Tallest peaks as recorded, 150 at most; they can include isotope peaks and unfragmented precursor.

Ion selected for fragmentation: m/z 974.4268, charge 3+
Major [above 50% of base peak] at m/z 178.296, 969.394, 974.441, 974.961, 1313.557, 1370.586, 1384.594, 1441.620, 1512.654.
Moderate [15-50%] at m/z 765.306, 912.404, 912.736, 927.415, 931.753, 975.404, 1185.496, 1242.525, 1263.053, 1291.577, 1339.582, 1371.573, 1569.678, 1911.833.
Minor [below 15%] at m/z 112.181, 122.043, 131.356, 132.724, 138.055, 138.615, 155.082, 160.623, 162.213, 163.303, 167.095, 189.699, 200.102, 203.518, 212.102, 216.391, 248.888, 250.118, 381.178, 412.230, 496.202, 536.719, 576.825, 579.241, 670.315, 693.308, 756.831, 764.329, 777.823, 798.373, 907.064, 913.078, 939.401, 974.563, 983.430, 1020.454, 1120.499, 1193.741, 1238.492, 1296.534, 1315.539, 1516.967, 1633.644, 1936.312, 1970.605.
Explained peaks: y3 at 412.230; y5 at 670.315; y6 at 798.373; y7 at 927.415; y9 at 1185.496; y11 at 1313.557; y12 at 1384.594; y14 at 1512.654; y14(2+) at 756.831; y17 at 1911.833; y18(2+) at 1020.454; y20(2+) at 1120.499; y25(3+) at 912.404; b12 at 1296.534; b8-18 at 765.306; b25-17(2+) at 1315.539; int(GP) at 155.082; int(GAA) at 200.102; int(GPG) at 212.102; int(PGPE) at 381.178; int(PGPED) at 496.202; y25(3+) M+1 at 912.736; y25(3+) M+2 at 913.078
Best hit: EGPGPEDTVQD(+57.02)NLGAAGAEEEQEEHQK - outside chance, 35%; or EGPGPEDTVQDNLGAAGAEE(+57.02)EQEEHQK - outside chance, 15%; or EGPGPEDTVQDNLGAAGAE(+57.02)EEQEEHQK - outside chance, 15%
Measured neutral mass: 2920.259 Da

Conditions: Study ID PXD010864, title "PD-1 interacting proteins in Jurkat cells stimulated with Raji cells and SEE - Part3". Origin (species): Homo sapiens. The sample: strain: Jurkat T cells with Raji B cells; material: cell lysate; extract: Strep-Tactin affinity purification of PD-1 complexes. Digestion protease: trypsin. Instrument | Orbitrap Fusion Lumos. Processing: isotope clusters collapsed and converted to charge 1; other peaks left as measured.